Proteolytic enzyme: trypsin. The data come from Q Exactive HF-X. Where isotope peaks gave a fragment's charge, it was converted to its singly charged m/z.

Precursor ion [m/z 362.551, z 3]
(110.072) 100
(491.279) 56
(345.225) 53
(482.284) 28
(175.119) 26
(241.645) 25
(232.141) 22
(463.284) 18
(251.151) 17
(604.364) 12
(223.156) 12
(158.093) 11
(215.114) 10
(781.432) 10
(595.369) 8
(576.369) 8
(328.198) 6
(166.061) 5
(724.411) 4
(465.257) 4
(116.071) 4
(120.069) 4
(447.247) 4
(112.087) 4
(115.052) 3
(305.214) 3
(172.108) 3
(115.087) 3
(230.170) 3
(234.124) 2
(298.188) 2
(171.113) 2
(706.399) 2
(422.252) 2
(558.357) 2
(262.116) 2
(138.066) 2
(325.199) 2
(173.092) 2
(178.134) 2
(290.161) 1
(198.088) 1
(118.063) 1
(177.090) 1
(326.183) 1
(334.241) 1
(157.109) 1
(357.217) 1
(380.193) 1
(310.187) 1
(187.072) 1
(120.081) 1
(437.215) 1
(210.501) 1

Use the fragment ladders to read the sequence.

In neutral form, the 3+ precursor at m/z 362.551 has a mass of 1084.631 Da.

y-ion series, C-terminus onward, starting at 19.018 (water plus a proton):
y1 175.119: +156.101 = R
y2 232.141: +57.022 = G
y3 345.225: +113.084 = L/I
y4 482.284: +137.059 = H
y5 595.369: +113.085 = L/I
y6 724.411: +129.042 = E
The last y ion falls 361.23 short of MH+, which corresponds to G with the terminal +304.21

b series | from N-terminus | start H+ (1.007):
b 491.279: +490.272 = maybe W, or A + D, or E + G, after taking off the terminal +304.21; order not shown
b 604.364: +113.085 = L/I

The match is the peptide [+304.2071]-GEIHLGR. Its calculated mass is 1084.631 Da. These steps cannot tell L from I.

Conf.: 0.99
Matched peaks: immonium H (110.072) | immonium R-NH3 (112.087) | y1-H2O (157.109) | y1-NH3 (158.093) | LG internal (171.113) | y1 (175.119) | y2-NH3 (215.114) | IH-CO internal (223.156) | y2 (232.141) | y4 2+ (241.645) | IH internal (251.151) | y5 2+ (298.188) | whole tag (305.214) | y3-NH3 (328.198) | a1 (334.241) | y3 (345.225) | EIH internal (380.193) | a2 (463.284) | y4-NH3 (465.257) | y4 (482.284) | b2 (491.279) | a3 (576.369) | y5 (595.369) | b3 (604.364) | y6-H2O (706.399) | y6 (724.411)